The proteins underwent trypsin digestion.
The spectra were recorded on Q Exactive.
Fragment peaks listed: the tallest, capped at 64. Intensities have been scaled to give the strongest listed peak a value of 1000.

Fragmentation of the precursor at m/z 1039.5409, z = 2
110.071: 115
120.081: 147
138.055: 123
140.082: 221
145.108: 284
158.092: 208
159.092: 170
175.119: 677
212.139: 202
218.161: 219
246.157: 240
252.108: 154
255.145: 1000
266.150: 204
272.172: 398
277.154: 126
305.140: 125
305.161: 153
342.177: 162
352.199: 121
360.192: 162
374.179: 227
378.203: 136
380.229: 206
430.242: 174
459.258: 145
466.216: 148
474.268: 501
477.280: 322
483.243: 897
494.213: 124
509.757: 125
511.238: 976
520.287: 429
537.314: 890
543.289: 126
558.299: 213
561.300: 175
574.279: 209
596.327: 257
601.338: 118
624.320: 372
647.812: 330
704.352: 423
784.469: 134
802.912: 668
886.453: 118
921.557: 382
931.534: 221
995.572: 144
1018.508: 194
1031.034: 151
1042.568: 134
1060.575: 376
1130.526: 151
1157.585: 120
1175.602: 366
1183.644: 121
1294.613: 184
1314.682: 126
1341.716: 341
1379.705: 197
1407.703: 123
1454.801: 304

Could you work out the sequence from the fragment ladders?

For the precursor at m/z 1039.5409 in charge state 2+, the neutral mass is 2077.067 Da.

y series from the C-terminal end, starting value H2O + H+ (19.018):
y1 175.119: +156.101 = R
y2 272.172: +97.053 = P
y4 430.242: +158.070 = a mass that would fit A + S, or G + T
y5 558.299: +128.057 = Q
y7 784.469: +226.170 = maybe L/I + L/I
y8 931.534: +147.065 = F
y9 1060.575: +129.041 = E
y10 1175.602: +115.027 = D
Last y ion to MH+: 902.47 = a gap, not read here

b ions: N-terminus first, starting mass one proton (1.007):
b1 246.157: +245.150 = T with the terminal +144.10
b3 474.268: +228.111 = a mass that would fit D + L/I, or E + V, or M + P
b4 561.300: +87.032 = S
b? 1018.508: +457.208 = a gap, not read here
b? 1294.613: +276.105 = a mass that would fit E + F
b? 1407.703: +113.090 = L/I

Across the two ladders, b 561.300 to the complement of y 1175.602: 342.18 = a mass that would fit R + W
Across the two ladders, b 1407.703 to the complement of y 558.299: 113.08 = L/I

That gives [iTRAQ4plex]-T<gap 228.111>S<gap 342.18>DEFLLQ<gap 158.070>PR; these steps do not settle the rest. Leu and Ile weigh the same, so both are written L.

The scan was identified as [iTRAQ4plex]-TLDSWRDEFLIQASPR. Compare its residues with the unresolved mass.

The gap of 228.111 is LD, calculated 228.111.
The gap of 342.18 is WR, calculated 342.180.
The gap of 158.070 is AS, calculated 158.069.
Peptide mass: 2077.071 Da (calculated).

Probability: 0.99
Marked peaks:
120.081  F immonium
145.108  tag ion
158.092  y1-NH3
159.092  W immonium
175.119  y1
218.161  a1
246.157  b1
255.145  y2-NH3
272.172  y2
342.177  y3-NH3
430.242  y4
474.268  b3
543.289  b4-H2O
558.299  y5
561.300  b4
574.279  b8++
647.812  b9++
704.352  b10++
784.469  y7
802.912  y13++
886.453  b6-NH3
931.534  y8
1018.508  b7
1031.034  p-NH3++
1042.568  y9-H2O
1060.575  y9
1130.526  b8-NH3
1157.585  y10-H2O
1175.602  y10
1294.613  b9
1314.682  y11-NH3
1379.705  a10
1407.703  b10